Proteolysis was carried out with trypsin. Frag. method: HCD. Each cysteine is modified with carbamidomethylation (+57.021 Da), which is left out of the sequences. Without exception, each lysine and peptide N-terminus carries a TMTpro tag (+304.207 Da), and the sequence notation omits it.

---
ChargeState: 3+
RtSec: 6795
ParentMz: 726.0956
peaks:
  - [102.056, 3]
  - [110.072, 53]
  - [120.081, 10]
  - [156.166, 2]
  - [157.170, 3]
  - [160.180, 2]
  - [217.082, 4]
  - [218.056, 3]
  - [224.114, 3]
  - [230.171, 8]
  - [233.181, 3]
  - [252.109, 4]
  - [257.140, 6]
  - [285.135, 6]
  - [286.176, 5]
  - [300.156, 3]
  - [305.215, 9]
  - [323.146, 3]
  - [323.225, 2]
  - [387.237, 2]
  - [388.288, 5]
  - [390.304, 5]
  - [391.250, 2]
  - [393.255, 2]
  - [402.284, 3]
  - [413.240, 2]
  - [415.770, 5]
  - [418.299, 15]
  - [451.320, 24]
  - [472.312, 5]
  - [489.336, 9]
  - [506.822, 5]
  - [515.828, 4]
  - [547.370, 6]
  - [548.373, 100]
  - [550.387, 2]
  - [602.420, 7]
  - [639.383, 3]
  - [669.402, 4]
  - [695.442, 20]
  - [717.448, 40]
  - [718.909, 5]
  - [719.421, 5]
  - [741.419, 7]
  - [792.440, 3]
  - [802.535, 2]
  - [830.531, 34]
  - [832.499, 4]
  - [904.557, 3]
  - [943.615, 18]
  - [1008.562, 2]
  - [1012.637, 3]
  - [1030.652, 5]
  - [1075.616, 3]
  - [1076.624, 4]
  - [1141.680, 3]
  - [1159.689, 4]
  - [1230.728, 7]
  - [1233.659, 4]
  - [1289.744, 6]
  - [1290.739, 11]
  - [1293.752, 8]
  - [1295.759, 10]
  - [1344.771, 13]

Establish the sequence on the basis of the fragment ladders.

The precursor ion (m/z 726.0956, charge 3+) has a neutral mass of 2175.265 Da.

y ions read from the C-terminal end; the starting point is water plus a proton (19.018):
y1 451.320: +432.302 = K(+304.21)
y2 548.373: +97.053 = P
y3 695.442: +147.069 = F
y4 832.499: +137.057 = H
y 1233.659: +401.160 = an unresolved gap
Subtract the last y ion from the whole peptide (MH+): 942.61 = an unresolved gap

Starting from a proton (1.007), the b series reads from the N-terminus:
b1 418.299: +417.292 = L/I with the terminal +304.21
b2 489.336: +71.037 = A
b3 602.420: +113.084 = L/I
b4 717.448: +115.028 = D
b5 830.531: +113.083 = L/I
b6 943.615: +113.084 = L/I
b7 1030.652: +87.037 = S
b8 1159.689: +129.037 = E
b9 1230.728: +71.039 = A
b10 1344.771: +114.043 = N

IALDLISEANHFPK, calculated mass 2175.255 Da, is the peptide that was matched. Caveat: nothing in these steps tells L from I.

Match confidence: almost certain
Annotation: y2 at 548.373, Imm-H at 110.072, b4 at 717.448, b5 at 830.531, y1 at 451.320, y3 at 695.442, b6 at 943.615, b1 at 418.299, b10 at 1344.771, Imm-F at 120.081, tag ion at 305.215, b2 at 489.336, b9 at 1230.728, b3 at 602.420, b11++ at 741.419, internal HF at 285.135, internal HF-CO at 257.140, a1 at 390.304, b7 at 1030.652, b8 at 1159.689, internal NH at 252.109, y4 at 832.499, internal SE at 217.082, y8 at 1233.659, internal NH-CO at 224.114, b7-H2O at 1012.637, b8-H2O at 1141.680, internal ALD at 300.156, Imm-E at 102.056, internal ANH at 323.146, internal ALDL at 413.240, a5 at 802.535